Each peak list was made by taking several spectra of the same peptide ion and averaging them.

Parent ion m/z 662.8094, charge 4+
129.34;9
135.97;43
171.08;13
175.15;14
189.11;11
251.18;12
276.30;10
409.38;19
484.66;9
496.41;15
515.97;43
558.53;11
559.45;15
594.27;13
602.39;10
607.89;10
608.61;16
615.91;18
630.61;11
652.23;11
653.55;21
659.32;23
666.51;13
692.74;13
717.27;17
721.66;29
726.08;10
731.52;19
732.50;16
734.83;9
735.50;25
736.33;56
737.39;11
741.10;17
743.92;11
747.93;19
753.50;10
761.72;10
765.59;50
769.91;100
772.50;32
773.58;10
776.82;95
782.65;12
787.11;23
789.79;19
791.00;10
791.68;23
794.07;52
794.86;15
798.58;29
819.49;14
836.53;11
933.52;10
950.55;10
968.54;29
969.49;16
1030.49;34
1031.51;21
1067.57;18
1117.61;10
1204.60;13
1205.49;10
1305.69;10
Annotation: 175.15 = y1 | 409.38 = y3 | 496.41 = y4 | 659.32 = y5 | 819.49 = y6 | 933.52 = y7 | 1030.49 = y8 | 515.97 = y8 2+ | 1117.61 = y9 | 559.45 = y9 2+ | 1204.60 = y10 | 1305.69 = y11 | 653.55 = y11 2+ | 734.83 = y12 2+ | 791.68 = y13 2+ | 251.18 = b2 | 276.30 = b6 2+ | 666.51 = b7 | 753.50 = b8 | 968.54 = b10 | 1067.57 = b11 | 836.53 = b9-H2O | 950.55 = b10-H2O | 135.97 = imm(Y) | 969.49 = b10 13C | 1031.51 = y8 13C | 1205.49 = y10 13C
Possible identities:
- IHGVSGDSTNVIYTSSPNC[+57.0215]YSPHR: firm
PTMs: carbamidomethylation on C19 | Formula: C112H170N34O39S | Share of listed intensity explained: 36% | Order not shown by the fragments: I1-H2, G3-G6, T9-N10, P22-H23

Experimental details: The sample comes from Zea mays. The experiment used HCD for fragmentation. Fragment m/z values are accurate only to about 0.5.